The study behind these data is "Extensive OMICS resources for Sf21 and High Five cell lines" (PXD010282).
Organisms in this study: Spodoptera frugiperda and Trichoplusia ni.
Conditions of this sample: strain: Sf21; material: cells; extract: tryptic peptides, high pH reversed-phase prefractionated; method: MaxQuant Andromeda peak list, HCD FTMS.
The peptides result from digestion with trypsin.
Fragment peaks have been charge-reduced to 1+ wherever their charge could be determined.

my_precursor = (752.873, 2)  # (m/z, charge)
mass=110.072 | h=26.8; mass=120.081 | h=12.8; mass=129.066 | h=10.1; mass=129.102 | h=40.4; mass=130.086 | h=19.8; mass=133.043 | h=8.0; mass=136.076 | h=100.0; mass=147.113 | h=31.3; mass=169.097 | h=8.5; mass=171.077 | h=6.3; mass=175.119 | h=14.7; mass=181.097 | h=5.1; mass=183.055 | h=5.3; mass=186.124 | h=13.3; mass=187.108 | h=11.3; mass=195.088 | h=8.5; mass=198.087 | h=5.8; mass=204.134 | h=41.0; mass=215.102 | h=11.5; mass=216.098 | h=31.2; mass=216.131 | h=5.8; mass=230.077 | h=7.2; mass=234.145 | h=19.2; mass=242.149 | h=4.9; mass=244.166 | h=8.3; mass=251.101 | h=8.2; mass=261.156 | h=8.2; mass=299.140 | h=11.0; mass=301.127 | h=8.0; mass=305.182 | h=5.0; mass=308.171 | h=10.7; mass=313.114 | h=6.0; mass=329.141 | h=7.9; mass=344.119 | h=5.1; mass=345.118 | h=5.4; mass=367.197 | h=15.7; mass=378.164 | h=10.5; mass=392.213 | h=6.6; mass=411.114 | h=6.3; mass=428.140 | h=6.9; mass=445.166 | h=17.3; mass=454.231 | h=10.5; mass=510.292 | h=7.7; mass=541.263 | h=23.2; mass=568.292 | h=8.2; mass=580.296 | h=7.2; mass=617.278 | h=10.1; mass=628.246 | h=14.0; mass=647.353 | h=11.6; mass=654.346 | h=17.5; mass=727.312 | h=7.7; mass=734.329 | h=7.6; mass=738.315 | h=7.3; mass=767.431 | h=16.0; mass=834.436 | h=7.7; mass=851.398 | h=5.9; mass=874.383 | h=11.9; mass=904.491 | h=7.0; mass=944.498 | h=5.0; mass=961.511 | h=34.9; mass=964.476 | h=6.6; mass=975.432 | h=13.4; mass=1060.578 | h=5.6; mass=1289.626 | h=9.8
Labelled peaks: y1 +K (147.113), y2 +G (204.134), y3 +Y (367.197), y4 +S (454.231), y5 +S (541.263), y6 +L (654.346), y7 +L (767.431), y8 +H (904.491), y9 +G (961.511), y10 +V (1060.578), b2 +TN (216.098), b4 +ND (445.166), b7 +VGH (738.315), b8 +L (851.398), b9 +L (964.476), y1-H2O (129.102), y1-NH3 (130.086), y2-H2O (186.124), y2-NH3 (187.108), b2-H2O (198.087), b3-NH3 (313.114), b4-NH3 (428.140), GH internal (195.088), DV internal (215.102), ND internal (230.077), SY internal (251.101), GHL internal (308.171), NND internal (344.119), immonium H (110.072), immonium Y (136.076)
First choice: TNNDVGHLLSSYGK (99%)
Elemental formula: C64H101N19O23
Backbone bonds with an ion: 11 of 13